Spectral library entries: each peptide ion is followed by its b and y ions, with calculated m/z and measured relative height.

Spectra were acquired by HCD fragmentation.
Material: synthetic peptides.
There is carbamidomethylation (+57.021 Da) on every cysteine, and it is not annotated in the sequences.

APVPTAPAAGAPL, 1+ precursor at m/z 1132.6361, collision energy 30
(169.097,13%) [b2] | (229.155,25%) [y2] | (268.166,15%) [b3] | (365.218,10%) [b4]
(428.250,5%) [y5] | (466.266,22%) [b5] | (537.303,63%) [b6] | (596.340,100%) [y7]
(634.356,8%) [b7] | (667.377,17%) [y8] | (705.393,21%) [b8] | (776.430,27%) [b9]
(833.452,22%) [b10] | (865.478,67%) [y10] | (904.489,88%) [b11] | (964.546,5%) [y11]
(1001.541,3%) [b12] | (1061.599,3%) [y12]

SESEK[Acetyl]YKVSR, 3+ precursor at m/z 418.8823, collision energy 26
(175.119,2%) [y1] | (217.082,14%) [b2] | (262.151,5%) [y2] | (326.692,1%) [y5++]
(361.219,7%) [y3] | (411.745,18%) [y6++] | (476.267,8%) [y7++] | (489.314,8%) [y4]
(519.783,100%) [y8++] | (584.304,8%) [y9++] | (652.378,14%) [y5] | (822.483,5%) [y6]

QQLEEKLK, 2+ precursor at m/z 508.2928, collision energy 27
(147.113,37%) [y1] | (257.124,28%) [b2] | (260.197,25%) [y2] | (370.208,3%) [b3]
(380.234,20%) [y6++] | (388.292,25%) [y3] | (435.240,5%) [b7++] | (444.263,5%) [y7++]
(517.334,44%) [y4] | (646.377,52%) [y5] | (759.461,100%) [y6] | (869.473,13%) [b7]

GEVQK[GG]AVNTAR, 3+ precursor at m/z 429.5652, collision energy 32
(175.119,15%) [y1] | (187.071,32%) [b2] | (246.156,9%) [y2] | (286.140,8%) [b3]
(347.204,20%) [y3] | (414.198,4%) [b4] | (437.249,6%) [y7++] | (461.247,100%) [y4]
(501.278,2%) [y8++] | (550.812,2%) [y9++] | (560.315,45%) [y5] | (615.333,1%) [y10++]
(631.352,44%) [y6] | (656.336,4%) [b5] | (727.373,10%) [b6] | (826.442,1%) [b7]
(873.490,16%) [y7]

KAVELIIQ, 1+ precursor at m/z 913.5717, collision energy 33
(147.076,26%) [y1] | (200.139,7%) [b2] | (260.160,17%) [y2] | (299.208,23%) [b3]
(428.250,20%) [b4] | (541.334,78%) [b5] | (654.419,100%) [b6] | (767.503,39%) [b7]

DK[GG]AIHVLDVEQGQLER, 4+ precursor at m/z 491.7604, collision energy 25
(175.119,20%) [y1] | (209.126,5%) [y3++] | (273.156,4%) [y4++] | (301.666,4%) [y5++]
(304.162,35%) [y2] | (358.172,4%) [b2] | (365.696,6%) [y6++] | (389.714,5%) [b6++]
(412.219,3%) [b10+++] | (417.246,82%) [y3] | (429.209,2%) [b3] | (446.256,8%) [b7++]
(454.905,3%) [b11+++] | (473.912,6%) [b12+++] | (503.769,89%) [b8++] | (542.293,4%) [b4]
(545.304,29%) [y4] | (553.304,83%) [b9++] | (602.326,100%) [y5] | (617.825,67%) [b10++]
(679.352,6%) [b5] | (681.854,12%) [b11++] | (710.365,11%) [b12++] | (730.384,22%) [y6]
(774.394,5%) [b13++] | (778.421,5%) [b6] | (891.505,10%) [b7] | (1006.532,24%) [b8]
(1105.600,12%) [b9] | (1234.643,4%) [b10]

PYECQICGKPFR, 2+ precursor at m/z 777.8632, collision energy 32
(175.119,23%) [y1] | (261.123,71%) [b2] | (322.187,5%) [y2] | (390.166,48%) [b3]
(419.240,100%) [y3] | (503.269,5%) [y8++] | (547.335,10%) [y4] | (550.197,15%) [b4]
(583.284,19%) [y9++] | (604.357,39%) [y5] | (647.805,21%) [y10++] | (678.255,27%) [b5]
(729.337,35%) [y11++] | (764.387,97%) [y6] | (791.339,13%) [b6] | (877.471,55%) [y7]
(1005.530,45%) [y8] | (1136.486,10%) [b9] | (1165.561,74%) [y9] | (1294.603,74%) [y10]
(1457.666,24%) [y11]